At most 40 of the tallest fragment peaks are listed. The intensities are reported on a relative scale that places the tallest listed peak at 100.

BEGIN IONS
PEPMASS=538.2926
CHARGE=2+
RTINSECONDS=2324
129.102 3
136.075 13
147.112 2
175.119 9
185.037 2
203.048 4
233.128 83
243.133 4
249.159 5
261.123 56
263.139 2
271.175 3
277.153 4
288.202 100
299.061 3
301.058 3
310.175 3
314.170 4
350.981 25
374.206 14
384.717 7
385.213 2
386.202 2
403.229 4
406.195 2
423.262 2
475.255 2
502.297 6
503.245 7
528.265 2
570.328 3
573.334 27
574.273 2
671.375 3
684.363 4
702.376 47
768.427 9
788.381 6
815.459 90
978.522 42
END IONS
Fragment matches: 136.075 immonium Y; 175.119 y(1); 233.128 a(2); 243.133 int(LE); 249.159 int(YL-CO); 261.123 b(2); 271.175 y(2)-NH3; 277.153 int(YL); 288.202 y(2); 314.170 int(LEA); 374.206 b(3); 386.202 y(3)-NH3; 403.229 y(3); 406.195 int(YLE); 475.255 a(4); 502.297 y(4); 503.245 b(4); 573.334 y(5); 684.363 y(6)-H2O; 702.376 y(6); 788.381 b(7); 815.459 y(7); 978.522 y(8)
First choice: PYLEAVDIR
Conf.: 99%
Mods: none
Calculated mass: 1074.5710 Da
Precursor error: -0.3 ppm
Bond coverage: 8 of 8
From protein: Transcriptional enhancer factor TEF-3 (TEAD4, Q15561)
Taxon: Homo sapiens

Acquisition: The sample was obtained from Homo sapiens. Acquired with HCD fragmentation.